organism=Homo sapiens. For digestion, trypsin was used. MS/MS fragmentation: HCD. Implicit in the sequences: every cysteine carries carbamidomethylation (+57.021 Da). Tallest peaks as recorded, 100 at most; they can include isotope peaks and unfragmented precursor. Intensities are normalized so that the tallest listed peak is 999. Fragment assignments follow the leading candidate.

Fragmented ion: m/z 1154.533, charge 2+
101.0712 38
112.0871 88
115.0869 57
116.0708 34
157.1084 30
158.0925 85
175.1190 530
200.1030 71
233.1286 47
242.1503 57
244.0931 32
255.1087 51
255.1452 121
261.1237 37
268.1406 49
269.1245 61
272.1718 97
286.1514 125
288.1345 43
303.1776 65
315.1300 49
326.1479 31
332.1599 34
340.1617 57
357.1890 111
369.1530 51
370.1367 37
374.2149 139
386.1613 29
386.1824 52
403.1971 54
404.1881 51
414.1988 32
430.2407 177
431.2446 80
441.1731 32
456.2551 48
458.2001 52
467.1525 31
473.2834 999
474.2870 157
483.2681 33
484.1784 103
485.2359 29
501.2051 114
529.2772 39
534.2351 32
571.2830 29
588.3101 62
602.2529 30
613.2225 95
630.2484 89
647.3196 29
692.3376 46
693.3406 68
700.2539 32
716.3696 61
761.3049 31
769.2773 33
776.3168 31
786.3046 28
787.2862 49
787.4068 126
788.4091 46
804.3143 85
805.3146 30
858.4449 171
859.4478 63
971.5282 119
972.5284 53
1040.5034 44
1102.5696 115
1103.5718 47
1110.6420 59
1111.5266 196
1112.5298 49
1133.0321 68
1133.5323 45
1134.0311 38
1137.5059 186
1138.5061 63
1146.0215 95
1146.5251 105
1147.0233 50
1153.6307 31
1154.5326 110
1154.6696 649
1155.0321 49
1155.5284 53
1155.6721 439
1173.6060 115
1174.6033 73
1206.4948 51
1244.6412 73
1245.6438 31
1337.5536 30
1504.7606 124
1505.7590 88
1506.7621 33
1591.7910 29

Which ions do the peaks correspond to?
101.0712 -> immonium Q | 112.0871 -> immonium R-NH3 | 157.1084 -> y1-H2O | 158.0925 -> y1-NH3 | 175.1190 -> y1 | 200.1030 -> internal AQ | 233.1286 -> internal PY-CO | 244.0931 -> internal QD | 261.1237 -> internal PY | 286.1514 -> y2-NH3 | 303.1776 -> y2 | 315.1300 -> internal AQD | 332.1599 -> internal PYA | 357.1890 -> y3-NH3 | 369.1530 -> b3-NH3 | 374.2149 -> y3 | 386.1824 -> b3 | 403.1971 -> internal PYAA | 414.1988 -> internal AQDV | 456.2551 -> y4-NH3 | 473.2834 -> y4 | 474.2870 -> y4 isotope | 484.1784 -> b4-NH3 | 501.2051 -> b4 | 534.2351 -> internal PYAAM | 571.2830 -> y5-NH3 | 588.3101 -> y5 | 602.2529 -> a5 | 613.2225 -> b5-NH3 | 630.2484 -> b5 | 647.3196 -> internal PYAAML | 700.2539 -> b6-NH3 | 716.3696 -> y6 | 776.3168 -> a7 | 786.3046 -> b7-H2O | 787.2862 -> b7-NH3 | 787.4068 -> y7 | 788.4091 -> y7 isotope | 804.3143 -> b7 | 805.3146 -> b7 isotope | 858.4449 -> y8 | 859.4478 -> y8 isotope | 971.5282 -> y9 | 972.5284 -> y9 isotope | 1102.5696 -> y10 | 1103.5718 -> y10 isotope | 1146.0215 -> precursor-NH3++ | 1146.5251 -> precursor-NH3++ isotope | 1147.0233 -> precursor-NH3++ 2nd isotope | 1154.5326 -> precursor++ | 1155.0321 -> precursor++ isotope | 1155.5284 -> precursor++ 2nd isotope | 1173.6060 -> y11 | 1174.6033 -> y11 isotope | 1206.4948 -> b11 | 1244.6412 -> y12 | 1245.6438 -> y12 isotope | 1337.5536 -> b12 | 1504.7606 -> y14 | 1505.7590 -> y14 isotope | 1506.7621 -> y14 2nd isotope | 1591.7910 -> y15

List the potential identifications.
(+43.01)-ADRDESSPYAAMLAAQDVAQR (almost certain)

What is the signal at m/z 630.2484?
m/z 630.2484 is identified as b5, representing the first 5 residues (ADRDE), charge 1+.

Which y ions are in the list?
y1, y2, y3, y4, y5, y6, y7, y8, y9, y10, y11, y12, y14 and y15.

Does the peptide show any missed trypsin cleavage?
Cleavage was missed after R3, for a total of 1.

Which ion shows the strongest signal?
The m/z 473.2834 peak is y4, meaning the last 4 residues (VAQR), charge 1+.